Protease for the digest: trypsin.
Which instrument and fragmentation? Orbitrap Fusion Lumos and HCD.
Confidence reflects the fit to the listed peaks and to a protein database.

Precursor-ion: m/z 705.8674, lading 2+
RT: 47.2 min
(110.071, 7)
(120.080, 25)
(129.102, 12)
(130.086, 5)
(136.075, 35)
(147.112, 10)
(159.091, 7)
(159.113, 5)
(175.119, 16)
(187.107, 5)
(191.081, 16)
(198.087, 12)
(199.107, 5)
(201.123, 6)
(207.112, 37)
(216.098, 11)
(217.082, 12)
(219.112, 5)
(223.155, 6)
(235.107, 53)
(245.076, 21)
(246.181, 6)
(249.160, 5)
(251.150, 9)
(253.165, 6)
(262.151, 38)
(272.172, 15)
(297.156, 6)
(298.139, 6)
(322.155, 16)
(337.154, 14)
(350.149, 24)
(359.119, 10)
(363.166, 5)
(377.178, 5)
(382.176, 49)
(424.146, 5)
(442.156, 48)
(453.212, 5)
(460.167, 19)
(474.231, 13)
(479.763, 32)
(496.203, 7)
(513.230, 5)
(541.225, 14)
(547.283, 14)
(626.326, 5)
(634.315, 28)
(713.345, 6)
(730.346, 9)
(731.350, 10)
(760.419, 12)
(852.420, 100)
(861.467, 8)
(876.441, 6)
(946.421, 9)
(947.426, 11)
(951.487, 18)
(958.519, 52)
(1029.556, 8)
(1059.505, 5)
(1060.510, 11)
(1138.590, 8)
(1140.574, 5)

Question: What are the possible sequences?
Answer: AYFAPTGVQTEVK (prob. 0.99)

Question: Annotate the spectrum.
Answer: 120.080 (imm(F)), 129.102 (y1-H2O), 130.086 (y1-NH3), 136.075 (imm(Y)), 147.112 (y1), 207.112 (a2), 235.107 (b2), 246.181 (y2), 382.176 (b3), 453.212 (b4), 479.763 (y9 2+), 760.419 (y7), 861.467 (y8), 958.519 (y9), 1029.556 (y10)

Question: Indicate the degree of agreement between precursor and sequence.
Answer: Since the calculated m/z is 705.8668, the error works out to +0.8 ppm.

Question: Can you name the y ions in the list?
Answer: y1, y2, y7, y8, y9 and y10.

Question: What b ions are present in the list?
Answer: b2, b3 and b4.